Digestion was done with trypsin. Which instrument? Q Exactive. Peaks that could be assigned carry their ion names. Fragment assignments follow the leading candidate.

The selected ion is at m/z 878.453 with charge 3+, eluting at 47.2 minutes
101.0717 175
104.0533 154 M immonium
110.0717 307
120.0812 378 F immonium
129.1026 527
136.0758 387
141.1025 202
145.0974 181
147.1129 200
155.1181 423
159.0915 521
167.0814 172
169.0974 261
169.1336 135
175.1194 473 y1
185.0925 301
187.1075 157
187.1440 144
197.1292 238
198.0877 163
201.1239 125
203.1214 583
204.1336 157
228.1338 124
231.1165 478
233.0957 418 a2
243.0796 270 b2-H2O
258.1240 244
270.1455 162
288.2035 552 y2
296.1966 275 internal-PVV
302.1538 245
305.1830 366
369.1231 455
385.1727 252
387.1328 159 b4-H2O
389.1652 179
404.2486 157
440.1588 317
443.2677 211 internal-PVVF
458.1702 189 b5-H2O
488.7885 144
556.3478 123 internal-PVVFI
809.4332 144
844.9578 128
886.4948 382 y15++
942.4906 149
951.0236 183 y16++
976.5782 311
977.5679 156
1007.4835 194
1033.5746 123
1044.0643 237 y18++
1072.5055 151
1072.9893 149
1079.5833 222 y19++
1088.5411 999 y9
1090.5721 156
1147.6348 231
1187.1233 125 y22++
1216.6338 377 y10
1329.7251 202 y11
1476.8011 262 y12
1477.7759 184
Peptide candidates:
- EMGSAASVEPVVFIKPETALC[Propionamide]DIR | 90%
Modified residues: propionamide on C21; Molecular formula: C115H189N29O37S2; Theoretical neutral mass: 2632.3241 Da; Matched intensity: 37%; Backbone bonds with an ion: 11 of 23; Measured neutral mass: 2632.337 Da